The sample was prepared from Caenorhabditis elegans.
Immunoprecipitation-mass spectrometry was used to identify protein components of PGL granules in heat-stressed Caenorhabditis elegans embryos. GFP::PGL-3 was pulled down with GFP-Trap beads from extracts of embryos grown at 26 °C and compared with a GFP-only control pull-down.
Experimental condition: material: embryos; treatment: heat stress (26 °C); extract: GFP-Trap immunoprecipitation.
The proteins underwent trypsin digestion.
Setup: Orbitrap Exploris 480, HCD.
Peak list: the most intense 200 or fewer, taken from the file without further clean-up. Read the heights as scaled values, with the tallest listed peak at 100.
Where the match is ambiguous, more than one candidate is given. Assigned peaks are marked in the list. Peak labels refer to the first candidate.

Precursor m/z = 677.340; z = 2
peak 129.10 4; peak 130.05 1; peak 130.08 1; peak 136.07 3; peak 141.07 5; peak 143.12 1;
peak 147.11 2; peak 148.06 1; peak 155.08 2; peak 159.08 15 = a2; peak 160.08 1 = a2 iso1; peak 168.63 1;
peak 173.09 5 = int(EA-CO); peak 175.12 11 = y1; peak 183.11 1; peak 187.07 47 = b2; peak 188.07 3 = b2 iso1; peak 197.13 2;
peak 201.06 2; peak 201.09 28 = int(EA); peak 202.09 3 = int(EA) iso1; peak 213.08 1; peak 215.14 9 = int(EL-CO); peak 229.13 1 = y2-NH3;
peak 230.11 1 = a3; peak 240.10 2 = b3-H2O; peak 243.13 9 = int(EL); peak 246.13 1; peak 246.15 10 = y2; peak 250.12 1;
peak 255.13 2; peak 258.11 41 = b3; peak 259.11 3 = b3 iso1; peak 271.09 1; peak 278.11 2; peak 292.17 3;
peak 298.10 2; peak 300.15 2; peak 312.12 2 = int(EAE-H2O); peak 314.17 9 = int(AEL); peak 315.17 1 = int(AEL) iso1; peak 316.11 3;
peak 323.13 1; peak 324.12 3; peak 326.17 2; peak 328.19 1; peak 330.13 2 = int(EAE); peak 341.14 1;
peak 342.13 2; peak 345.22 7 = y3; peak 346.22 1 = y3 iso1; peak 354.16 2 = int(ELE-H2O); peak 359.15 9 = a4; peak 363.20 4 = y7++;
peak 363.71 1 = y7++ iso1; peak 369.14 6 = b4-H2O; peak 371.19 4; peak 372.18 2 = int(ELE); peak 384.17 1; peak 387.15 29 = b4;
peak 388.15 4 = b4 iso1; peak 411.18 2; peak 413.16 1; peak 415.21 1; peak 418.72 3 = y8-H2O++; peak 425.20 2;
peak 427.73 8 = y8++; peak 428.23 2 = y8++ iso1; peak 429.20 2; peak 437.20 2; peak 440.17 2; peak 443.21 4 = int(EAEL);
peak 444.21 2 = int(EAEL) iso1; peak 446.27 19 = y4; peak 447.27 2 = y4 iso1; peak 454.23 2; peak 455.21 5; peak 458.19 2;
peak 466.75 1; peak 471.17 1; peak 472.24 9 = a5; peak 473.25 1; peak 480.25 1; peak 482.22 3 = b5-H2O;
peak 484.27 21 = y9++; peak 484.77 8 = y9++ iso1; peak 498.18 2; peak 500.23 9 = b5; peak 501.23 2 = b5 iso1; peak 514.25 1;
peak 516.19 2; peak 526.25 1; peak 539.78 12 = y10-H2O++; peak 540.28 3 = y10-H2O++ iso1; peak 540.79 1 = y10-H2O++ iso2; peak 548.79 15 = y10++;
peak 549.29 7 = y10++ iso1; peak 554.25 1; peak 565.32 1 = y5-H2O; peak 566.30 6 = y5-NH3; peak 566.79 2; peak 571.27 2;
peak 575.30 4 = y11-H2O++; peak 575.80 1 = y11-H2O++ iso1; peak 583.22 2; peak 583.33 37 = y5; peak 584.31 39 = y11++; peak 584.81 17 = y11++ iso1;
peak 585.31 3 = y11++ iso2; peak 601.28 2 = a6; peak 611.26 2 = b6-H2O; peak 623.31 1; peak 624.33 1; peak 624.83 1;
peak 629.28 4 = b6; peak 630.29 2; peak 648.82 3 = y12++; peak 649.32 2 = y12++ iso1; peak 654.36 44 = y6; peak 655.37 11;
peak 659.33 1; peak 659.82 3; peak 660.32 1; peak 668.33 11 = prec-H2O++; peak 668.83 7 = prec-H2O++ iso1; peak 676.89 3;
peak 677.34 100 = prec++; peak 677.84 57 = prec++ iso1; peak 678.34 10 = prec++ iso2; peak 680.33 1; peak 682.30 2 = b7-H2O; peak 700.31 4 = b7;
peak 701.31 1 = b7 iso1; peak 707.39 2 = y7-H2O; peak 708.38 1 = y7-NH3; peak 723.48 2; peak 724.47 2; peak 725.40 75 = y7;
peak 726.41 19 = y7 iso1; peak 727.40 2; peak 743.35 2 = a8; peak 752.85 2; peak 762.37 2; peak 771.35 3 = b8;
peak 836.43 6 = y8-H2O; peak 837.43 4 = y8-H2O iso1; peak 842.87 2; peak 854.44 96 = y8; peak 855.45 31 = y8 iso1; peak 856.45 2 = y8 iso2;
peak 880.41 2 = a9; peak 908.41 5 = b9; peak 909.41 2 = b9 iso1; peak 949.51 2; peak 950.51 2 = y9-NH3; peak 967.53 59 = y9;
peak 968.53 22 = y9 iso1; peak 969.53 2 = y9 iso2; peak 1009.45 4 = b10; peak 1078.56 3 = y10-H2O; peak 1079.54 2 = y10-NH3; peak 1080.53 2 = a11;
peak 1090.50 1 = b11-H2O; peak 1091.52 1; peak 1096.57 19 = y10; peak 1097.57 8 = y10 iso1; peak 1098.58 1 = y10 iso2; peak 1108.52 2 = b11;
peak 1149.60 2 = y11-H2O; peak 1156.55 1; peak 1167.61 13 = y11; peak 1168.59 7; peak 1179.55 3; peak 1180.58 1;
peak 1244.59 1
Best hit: GEAELEAAHTVAR (confidence 99%)
Modifications: none; Chemical formula: C56H92N18O21; Theoretical neutral mass: 1352.6684 Da; Cleavages seen: 12 of 12; Protein: Vitellogenin-6 (vit-6, P18948); Taxon: Caenorhabditis elegans; Measured neutral mass: 1352.665 Da; Cleavage: one end was not made by the enzyme; Residues whose order the peaks leave open: none